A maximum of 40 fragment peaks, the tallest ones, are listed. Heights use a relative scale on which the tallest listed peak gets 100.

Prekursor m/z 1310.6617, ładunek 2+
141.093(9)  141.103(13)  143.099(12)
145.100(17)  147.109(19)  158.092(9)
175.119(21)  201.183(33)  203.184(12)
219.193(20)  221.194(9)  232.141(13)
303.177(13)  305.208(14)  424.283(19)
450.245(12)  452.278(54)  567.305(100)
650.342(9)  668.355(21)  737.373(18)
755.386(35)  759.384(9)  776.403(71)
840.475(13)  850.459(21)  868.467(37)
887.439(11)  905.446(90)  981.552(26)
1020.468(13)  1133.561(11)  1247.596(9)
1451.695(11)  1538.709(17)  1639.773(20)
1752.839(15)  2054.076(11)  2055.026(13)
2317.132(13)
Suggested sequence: [iTRAQ8plex]-FDTSLLTSGFNLDEPTQFAGR (99%)
Modifications: an iTRAQ 8-plex tag on the N-terminus
Formula: C110[13C]7H178N29[15N]O38
Mass error: -1.3 ppm
Peptide ends: one end was not made by the enzyme
Fragment matches:
* 158.092 = y1-NH3
* 175.119 = y1
* 232.141 = y2
* 303.177 = y3
* 424.283 = a1
* 450.245 = y4
* 452.278 = b1
* 567.305 = b2
* 650.342 = b3-H2O
* 668.355 = b3
* 737.373 = b4-H2O
* 755.386 = b4
* 759.384 = y7-NH3
* 776.403 = y7
* 840.475 = a5
* 850.459 = b5-H2O
* 868.467 = b5
* 887.439 = y8-H2O
* 905.446 = y8
* 981.552 = b6
* 1020.468 = y9
* 1133.561 = y10
* 1247.596 = y11
* 1451.695 = y13
* 1538.709 = y14
* 1639.773 = y15
* 1752.839 = y16

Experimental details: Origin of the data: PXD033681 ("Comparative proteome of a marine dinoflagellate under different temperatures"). The sample was prepared from Prorocentrum donghaiense. Sample details: material: cells; medium: K medium in filtered seawater (30 psu); itraq mix: 19, 22, 25 and 28 °C, two biological replicates each. Protease for the digest: trypsin. Spectra were recorded on Q Exactive using HCD fragmentation.